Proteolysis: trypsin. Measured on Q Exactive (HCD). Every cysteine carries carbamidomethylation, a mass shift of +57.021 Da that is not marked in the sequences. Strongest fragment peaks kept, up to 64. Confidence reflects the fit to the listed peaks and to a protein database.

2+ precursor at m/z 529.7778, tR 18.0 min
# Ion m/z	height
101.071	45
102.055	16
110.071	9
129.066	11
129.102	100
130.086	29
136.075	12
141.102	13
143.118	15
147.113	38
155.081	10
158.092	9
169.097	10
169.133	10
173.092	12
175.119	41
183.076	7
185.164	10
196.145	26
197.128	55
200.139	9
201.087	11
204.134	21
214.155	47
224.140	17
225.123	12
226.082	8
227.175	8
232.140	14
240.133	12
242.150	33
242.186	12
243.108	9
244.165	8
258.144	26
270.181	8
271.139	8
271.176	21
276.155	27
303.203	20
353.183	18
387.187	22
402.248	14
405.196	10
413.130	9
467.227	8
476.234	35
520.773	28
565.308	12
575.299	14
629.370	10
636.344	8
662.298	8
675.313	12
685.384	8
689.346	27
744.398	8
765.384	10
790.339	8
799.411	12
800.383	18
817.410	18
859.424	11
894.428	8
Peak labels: 101.071 a1, 102.055 imm E, 129.102 y1-H2O, 130.086 y1-NH3, 147.113 y1, 173.092 AE-CO internal, 183.076 AE-H2O internal, 201.087 AE internal, 214.155 a2, 224.140 b2-H2O, 225.123 b2-NH3, 242.150 b2, 243.108 QN internal, 258.144 y2-H2O, 276.155 y2, 353.183 b3-NH3, 387.187 y3-H2O, 405.196 y3, 467.227 b4-NH3, 476.234 y4, 520.773 prec-H2O++, 565.308 b5-H2O, 575.299 y5, 636.344 b6-H2O, 689.346 y6, 765.384 b7-H2O, 800.383 y7-NH3, 817.410 y7, 894.428 b8-H2O
Shortlist:
#1 QLQNVAEEK - confident
Molecular formula: C44H75N13O17
Precursor mass error: +0.6 ppm
Matched intensity: 58%
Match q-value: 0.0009